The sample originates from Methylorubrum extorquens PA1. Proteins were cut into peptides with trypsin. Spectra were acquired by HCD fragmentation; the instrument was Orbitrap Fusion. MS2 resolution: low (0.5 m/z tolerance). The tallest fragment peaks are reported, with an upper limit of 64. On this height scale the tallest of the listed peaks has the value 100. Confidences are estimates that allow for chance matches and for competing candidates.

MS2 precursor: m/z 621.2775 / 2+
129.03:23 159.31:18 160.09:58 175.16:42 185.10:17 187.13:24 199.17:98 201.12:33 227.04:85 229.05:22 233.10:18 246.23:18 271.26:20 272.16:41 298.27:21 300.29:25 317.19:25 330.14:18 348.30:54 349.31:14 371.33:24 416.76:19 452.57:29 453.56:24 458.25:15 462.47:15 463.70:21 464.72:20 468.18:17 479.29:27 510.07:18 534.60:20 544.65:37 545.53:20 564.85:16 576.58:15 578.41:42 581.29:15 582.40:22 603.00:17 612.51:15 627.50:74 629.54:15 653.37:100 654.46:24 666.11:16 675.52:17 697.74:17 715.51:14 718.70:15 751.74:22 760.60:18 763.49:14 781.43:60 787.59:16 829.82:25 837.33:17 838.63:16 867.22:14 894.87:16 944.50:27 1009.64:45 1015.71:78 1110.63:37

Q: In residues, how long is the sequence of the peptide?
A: Length: 10 residues.

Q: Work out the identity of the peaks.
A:
175.16: y1
233.10: b2
330.14: b3-H2O
348.30: b3
582.40: y4
612.51: precursor-H2O++
653.37: y5
654.46: y5 13C
763.49: y6-H2O
781.43: y6
1009.64: y8
1110.63: y9

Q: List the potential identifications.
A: {"MTDLQAEYDR": "99%"}